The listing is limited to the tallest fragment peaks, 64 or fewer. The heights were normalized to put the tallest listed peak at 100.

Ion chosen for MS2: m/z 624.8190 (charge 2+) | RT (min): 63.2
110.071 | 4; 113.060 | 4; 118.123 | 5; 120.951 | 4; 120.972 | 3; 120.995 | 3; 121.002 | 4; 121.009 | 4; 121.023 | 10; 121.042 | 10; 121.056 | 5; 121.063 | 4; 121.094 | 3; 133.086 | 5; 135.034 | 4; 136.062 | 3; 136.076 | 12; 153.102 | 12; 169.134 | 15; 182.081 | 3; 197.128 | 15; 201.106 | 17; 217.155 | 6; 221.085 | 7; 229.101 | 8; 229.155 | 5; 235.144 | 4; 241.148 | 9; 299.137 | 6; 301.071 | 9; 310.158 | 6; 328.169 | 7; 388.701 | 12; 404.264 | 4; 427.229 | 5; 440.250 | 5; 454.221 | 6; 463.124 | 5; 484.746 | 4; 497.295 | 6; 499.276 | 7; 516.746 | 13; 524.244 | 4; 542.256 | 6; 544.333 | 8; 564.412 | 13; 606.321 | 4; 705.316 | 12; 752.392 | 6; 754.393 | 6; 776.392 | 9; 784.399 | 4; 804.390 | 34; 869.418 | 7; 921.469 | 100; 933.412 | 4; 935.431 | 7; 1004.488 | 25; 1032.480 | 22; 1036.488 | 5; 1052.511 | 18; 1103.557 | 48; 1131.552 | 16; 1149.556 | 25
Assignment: VPMPSNKDYVV
Confidence in the match: secure
Also possible: nothing close
Chemical formula: C56H89N13O17S
Theoretical neutral mass: 1247.6220 Da
Share of listed intensity explained: 59%
Cleavages seen: 7 of 10
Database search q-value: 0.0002
Measured neutral mass: 1247.623 Da
Order not shown by the fragments: P4-K7
Assigned peaks:
110.071 | 4 unassigned; 113.060 | 4 unassigned; 118.123 | 5 unassigned; 120.951 | 4 unassigned; 120.972 | 3 unassigned; 120.995 | 3 unassigned; 121.002 | 4 unassigned; 121.009 | 4 unassigned; 121.023 | 10 unassigned; 121.042 | 10 unassigned; 121.056 | 5 unassigned; 121.063 | 4 unassigned; 121.094 | 3 unassigned; 133.086 | 5 unassigned; 135.034 | 4 unassigned; 136.062 | 3 unassigned; 136.076 | 12 imm(Y); 153.102 | 12 unassigned; 169.134 | 15 a(2); 182.081 | 3 unassigned; 197.128 | 15 b(2); 201.106 | 17 PM-28 internal; 217.155 | 6 y(2); 221.085 | 7 unassigned; 229.101 | 8 PM internal; 229.155 | 5 unassigned; 235.144 | 4 unassigned; 241.148 | 9 unassigned; 299.137 | 6 PSN internal; 301.071 | 9 unassigned; 310.158 | 6 b(3)-18; 328.169 | 7 b(3); 388.701 | 12 unassigned; 404.264 | 4 unassigned; 427.229 | 5 PSNK internal; 440.250 | 5 unassigned; 454.221 | 6 unassigned; 463.124 | 5 unassigned; 484.746 | 4 unassigned; 497.295 | 6 unassigned; 499.276 | 7 unassigned; 516.746 | 13 b(9)^2; 524.244 | 4 unassigned; 542.256 | 6 PSNKD internal; 544.333 | 8 unassigned; 564.412 | 13 unassigned; 606.321 | 4 unassigned; 705.316 | 12 PSNKDY internal; 752.392 | 6 unassigned; 754.393 | 6 b(7); 776.392 | 9 unassigned; 784.399 | 4 unassigned; 804.390 | 34 unassigned; 869.418 | 7 b(8); 921.469 | 100 y(8); 933.412 | 4 unassigned; 935.431 | 7 unassigned; 1004.488 | 25 a(9); 1032.480 | 22 b(9); 1036.488 | 5 unassigned; 1052.511 | 18 y(9); 1103.557 | 48 a(10); 1131.552 | 16 b(10); 1149.556 | 25 y(10)

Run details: Sample source (organism): Homo sapiens. The sample: material: primary tumor tissue (large intestine); clinical group: mucinous adenocarcinoma; extract: HLA class I peptides (W6/32 immunoprecipitation). No protease digestion was performed before the peptides were measured. Instrument | Orbitrap Ascend.